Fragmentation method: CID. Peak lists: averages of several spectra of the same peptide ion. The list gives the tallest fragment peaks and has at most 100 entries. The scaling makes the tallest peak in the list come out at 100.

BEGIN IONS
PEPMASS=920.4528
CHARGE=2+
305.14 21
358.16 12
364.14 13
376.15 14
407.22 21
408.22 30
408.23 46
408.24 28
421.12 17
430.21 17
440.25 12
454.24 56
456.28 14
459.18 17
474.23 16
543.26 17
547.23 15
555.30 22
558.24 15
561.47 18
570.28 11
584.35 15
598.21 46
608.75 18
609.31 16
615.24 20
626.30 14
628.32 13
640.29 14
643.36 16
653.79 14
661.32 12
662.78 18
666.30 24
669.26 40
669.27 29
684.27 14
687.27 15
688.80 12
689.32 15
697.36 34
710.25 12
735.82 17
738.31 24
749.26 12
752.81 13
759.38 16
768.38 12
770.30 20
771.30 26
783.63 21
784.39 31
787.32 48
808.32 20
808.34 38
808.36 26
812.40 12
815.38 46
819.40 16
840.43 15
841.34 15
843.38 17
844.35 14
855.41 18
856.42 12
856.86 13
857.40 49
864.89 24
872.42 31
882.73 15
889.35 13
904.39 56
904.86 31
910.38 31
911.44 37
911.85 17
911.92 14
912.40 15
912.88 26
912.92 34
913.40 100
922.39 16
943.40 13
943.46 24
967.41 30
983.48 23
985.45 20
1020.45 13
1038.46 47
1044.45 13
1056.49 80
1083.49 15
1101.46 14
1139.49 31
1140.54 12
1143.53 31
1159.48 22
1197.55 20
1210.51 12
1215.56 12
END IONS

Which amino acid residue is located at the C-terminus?
R = arginine.

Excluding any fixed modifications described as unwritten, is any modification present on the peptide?
None to report.

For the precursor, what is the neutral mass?
1838.891 Da. Working: subtract the proton mass 1.00728 from the m/z, then multiply by 2.

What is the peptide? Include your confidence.
PLWGTAASAQPAAEGDAAR (99%)

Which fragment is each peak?
1056.49 (y11), 454.24 (b4), 857.40 (y9), 1038.46 (y11-H2O), 815.38 (y17^2), 911.44 (prec-H2O^2), 697.36 (b7), 784.39 (b8), 1143.53 (y12), 983.48 (b10), 555.30 (b5), 985.45 (y10), 1197.55 (y13-NH3), 855.41 (b9), 689.32 (y7), 626.30 (b6), 911.92 (prec-NH3^2), 358.16 (internal-ASAQ), 856.42 (b9 isotope)

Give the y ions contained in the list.
y7, y9, y10, y11, y12 and y17.

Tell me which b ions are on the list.
b4, b5, b6, b7, b8, b9 and b10.

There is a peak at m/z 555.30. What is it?
Assignment for m/z 555.30: b5, i.e. the first 5 residues (PLWGT), charge 1+.